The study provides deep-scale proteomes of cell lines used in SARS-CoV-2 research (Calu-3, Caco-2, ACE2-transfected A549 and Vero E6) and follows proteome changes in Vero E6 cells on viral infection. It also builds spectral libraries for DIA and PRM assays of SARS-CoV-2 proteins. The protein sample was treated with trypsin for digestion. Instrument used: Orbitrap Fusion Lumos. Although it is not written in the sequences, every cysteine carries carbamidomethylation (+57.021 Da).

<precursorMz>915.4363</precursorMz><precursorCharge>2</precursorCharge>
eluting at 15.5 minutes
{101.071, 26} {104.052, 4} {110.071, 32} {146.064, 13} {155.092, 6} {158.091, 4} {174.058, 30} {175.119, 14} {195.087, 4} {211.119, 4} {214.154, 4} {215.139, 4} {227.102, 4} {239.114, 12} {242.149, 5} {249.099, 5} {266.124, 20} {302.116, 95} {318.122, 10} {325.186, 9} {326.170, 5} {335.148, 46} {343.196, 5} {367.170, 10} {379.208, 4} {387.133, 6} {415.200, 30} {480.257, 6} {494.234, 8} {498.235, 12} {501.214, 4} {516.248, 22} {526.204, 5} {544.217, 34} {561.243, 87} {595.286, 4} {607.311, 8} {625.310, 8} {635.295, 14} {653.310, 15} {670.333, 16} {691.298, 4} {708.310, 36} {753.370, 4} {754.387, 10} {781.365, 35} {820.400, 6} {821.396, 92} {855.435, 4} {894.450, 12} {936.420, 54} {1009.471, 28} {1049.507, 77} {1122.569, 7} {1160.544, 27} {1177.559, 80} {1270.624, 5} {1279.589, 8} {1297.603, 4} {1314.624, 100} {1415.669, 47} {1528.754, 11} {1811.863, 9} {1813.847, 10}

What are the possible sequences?
[Acetyl]-MQLTHQLDLFPECR
Probability: 0.99

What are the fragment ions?
m/z 101.07: Q immonium
m/z 104.05: M immonium
m/z 110.07: H immonium
m/z 146.06: a1
m/z 158.09: y1-NH3
m/z 174.06: b1
m/z 175.12: y1
m/z 211.12: int. TH-CO
m/z 214.15: int. QL-CO
m/z 215.14: int. LT
m/z 227.10: int. PE
m/z 239.11: int. TH
m/z 242.15: int. QL
m/z 266.12: int. HQ
m/z 302.12: b2
m/z 318.12: y2-NH3
m/z 325.19: int. QLT-H2O
m/z 335.15: y2
m/z 343.20: int. QLT
m/z 367.17: int. THQ
m/z 379.21: int. HQL
m/z 387.13: int. PEC
m/z 415.20: b3
m/z 480.26: int. QLTH
m/z 494.23: int. HQLD
m/z 498.24: b4-H2O
m/z 516.25: b4
m/z 544.22: y4-NH3
m/z 561.24: y4
m/z 625.31: a5
m/z 635.30: b5-H2O
m/z 653.31: b5
m/z 708.31: y5
m/z 753.37: a6
m/z 781.37: b6
m/z 820.40: y13-NH3^2
m/z 821.40: y6
m/z 894.45: b7
m/z 936.42: y7
m/z 1009.47: b8
m/z 1049.51: y8
m/z 1160.54: y9-NH3
m/z 1177.56: y9
m/z 1297.60: y10-NH3
m/z 1314.62: y10
m/z 1415.67: y11
m/z 1528.75: y12

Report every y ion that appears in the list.
y1, y2, y4, y5, y6, y7, y8, y9, y10, y11 and y12.

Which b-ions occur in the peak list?
b1, b2, b3, b4, b5, b6, b7 and b8.

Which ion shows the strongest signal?
m/z: 1314.624 | Ion: y10 | Description: the last 10 residues (HQLDLFPECR), charge 1+